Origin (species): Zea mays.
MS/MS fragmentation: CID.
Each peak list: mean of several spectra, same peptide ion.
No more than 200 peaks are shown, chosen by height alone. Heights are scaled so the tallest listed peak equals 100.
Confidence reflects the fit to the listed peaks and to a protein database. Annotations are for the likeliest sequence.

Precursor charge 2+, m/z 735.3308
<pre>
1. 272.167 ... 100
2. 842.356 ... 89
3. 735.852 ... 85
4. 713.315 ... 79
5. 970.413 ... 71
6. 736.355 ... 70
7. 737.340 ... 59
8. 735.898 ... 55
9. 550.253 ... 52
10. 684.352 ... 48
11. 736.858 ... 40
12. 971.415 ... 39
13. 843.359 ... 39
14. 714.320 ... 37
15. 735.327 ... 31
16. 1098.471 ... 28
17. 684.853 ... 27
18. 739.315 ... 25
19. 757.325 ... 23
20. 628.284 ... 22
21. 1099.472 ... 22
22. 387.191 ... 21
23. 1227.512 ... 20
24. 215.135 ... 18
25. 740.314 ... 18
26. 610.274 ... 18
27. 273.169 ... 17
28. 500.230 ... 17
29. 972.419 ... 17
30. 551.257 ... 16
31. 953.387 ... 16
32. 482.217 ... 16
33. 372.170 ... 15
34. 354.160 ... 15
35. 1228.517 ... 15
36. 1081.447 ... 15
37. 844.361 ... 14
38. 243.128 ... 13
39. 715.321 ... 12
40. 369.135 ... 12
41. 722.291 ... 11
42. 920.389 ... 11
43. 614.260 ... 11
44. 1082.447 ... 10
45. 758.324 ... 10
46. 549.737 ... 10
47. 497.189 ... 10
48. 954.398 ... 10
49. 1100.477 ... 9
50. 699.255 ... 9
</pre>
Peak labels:
| m/z | ion |
|---|---|
| 215.14 | a(2) |
| 243.13 | b(2) |
| 272.17 | y(2) |
| 273.17 | y(2) isotope |
| 354.16 | b(3)-H2O |
| 372.17 | b(3) |
| 387.19 | y(3) |
| 482.22 | b(4)-H2O |
| 500.23 | b(4) |
| 549.74 | y(8) 2+ |
| 550.25 | y(4) |
| 551.26 | y(4) isotope |
| 610.27 | b(5)-H2O |
| 614.26 | y(9) 2+ |
| 628.28 | b(5) |
| 713.32 | y(5) |
| 714.32 | y(5) isotope |
| 715.32 | y(5) 2nd isotope |
| 735.33 | precursor 2+ |
| 739.32 | b(6)-H2O |
| 740.31 | b(6)-H2O isotope |
| 757.33 | b(6) |
| 758.32 | b(6) isotope |
| 842.36 | y(6) |
| 843.36 | y(6) isotope |
| 844.36 | y(6) 2nd isotope |
| 920.39 | b(7) |
| 953.39 | y(7)-NH3 |
| 954.40 | y(7)-NH3 isotope |
| 970.41 | y(7) |
| 971.42 | y(7) isotope |
| 972.42 | y(7) 2nd isotope |
| 1081.45 | y(8)-NH3 |
| 1082.45 | y(8)-NH3 isotope |
| 1098.47 | y(8) |
| 1099.47 | y(8) isotope |
| 1100.48 | y(8) 2nd isotope |
| 1227.51 | y(9) |
| 1228.52 | y(9) isotope |
Peptide call: ELEQQEYYDPR
Confidence in the match: 0.99
Modified residues: none; Chemical formula: C64H92N16O24; Monoisotopic mass: 1468.6470 Da; Explained intensity: 71%; Bonds covered: 8 of 10; Residues whose order the peaks leave open: E1-L2, P10-R11